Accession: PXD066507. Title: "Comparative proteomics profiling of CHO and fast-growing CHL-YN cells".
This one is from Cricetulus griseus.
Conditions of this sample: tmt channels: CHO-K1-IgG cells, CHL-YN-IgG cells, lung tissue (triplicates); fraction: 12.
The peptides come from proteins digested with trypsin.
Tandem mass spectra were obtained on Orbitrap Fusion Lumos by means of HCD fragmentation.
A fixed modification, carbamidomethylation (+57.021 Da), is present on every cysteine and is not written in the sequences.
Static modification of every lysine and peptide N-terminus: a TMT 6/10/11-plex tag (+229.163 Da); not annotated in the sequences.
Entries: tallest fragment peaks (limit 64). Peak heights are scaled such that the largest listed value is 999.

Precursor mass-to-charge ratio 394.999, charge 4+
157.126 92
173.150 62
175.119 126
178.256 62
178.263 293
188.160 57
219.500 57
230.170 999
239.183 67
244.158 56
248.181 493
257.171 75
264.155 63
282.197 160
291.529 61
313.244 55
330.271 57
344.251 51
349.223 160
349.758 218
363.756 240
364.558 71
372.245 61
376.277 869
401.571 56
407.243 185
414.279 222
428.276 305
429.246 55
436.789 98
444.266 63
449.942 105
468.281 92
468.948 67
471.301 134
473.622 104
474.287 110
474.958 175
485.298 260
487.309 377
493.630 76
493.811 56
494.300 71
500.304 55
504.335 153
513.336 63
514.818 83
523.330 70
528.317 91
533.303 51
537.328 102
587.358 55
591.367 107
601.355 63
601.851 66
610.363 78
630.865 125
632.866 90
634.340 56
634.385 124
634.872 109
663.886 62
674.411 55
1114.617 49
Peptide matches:
  RKENSQK, probability 95%
Explained intensity: 45% | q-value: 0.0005 | Stretches of unproven order: R1-E3
Marked peaks:
157.126 92 <unassigned>
173.150 62 <unassigned>
175.119 126 <unassigned>
178.256 62 <unassigned>
178.263 293 <unassigned>
188.160 57 <unassigned>
219.500 57 <unassigned>
230.170 999 <intact tag>
239.183 67 <unassigned>
244.158 56 <y2-NH3^2>
248.181 493 <unassigned>
257.171 75 <unassigned>
264.155 63 <unassigned>
282.197 160 <unassigned>
291.529 61 <b3^3>
313.244 55 <unassigned>
330.271 57 <unassigned>
344.251 51 <unassigned>
349.223 160 <unassigned>
349.758 218 <unassigned>
363.756 240 <b2-NH3^2>
364.558 71 <unassigned>
372.245 61 <unassigned>
376.277 869 <y1>
401.571 56 <unassigned>
407.243 185 <unassigned>
414.279 222 <unassigned>
428.276 305 <b3-NH3^2>
429.246 55 <unassigned>
436.789 98 <b3^2>
444.266 63 <unassigned>
449.942 105 <unassigned>
468.281 92 <unassigned>
468.948 67 <unassigned>
471.301 134 <unassigned>
473.622 104 <unassigned>
474.287 110 <unassigned>
474.958 175 <unassigned>
485.298 260 <b4-NH3^2>
487.309 377 <y2-NH3>
493.630 76 <unassigned>
493.811 56 <b4^2>
494.300 71 <unassigned>
500.304 55 <unassigned>
504.335 153 <y2>
513.336 63 <unassigned>
514.818 83 <unassigned>
523.330 70 <unassigned>
528.317 91 <b5-H2O^2>
533.303 51 <unassigned>
537.328 102 <b5^2>
587.358 55 <y6-H2O^2>
591.367 107 <y3>
601.355 63 <b6^2>
601.851 66 <b6^2+i>
610.363 78 <unassigned>
630.865 125 <unassigned>
632.866 90 <unassigned>
634.340 56 <unassigned>
634.385 124 <unassigned>
634.872 109 <unassigned>
663.886 62 <unassigned>
674.411 55 <unassigned>
1114.617 49 <unassigned>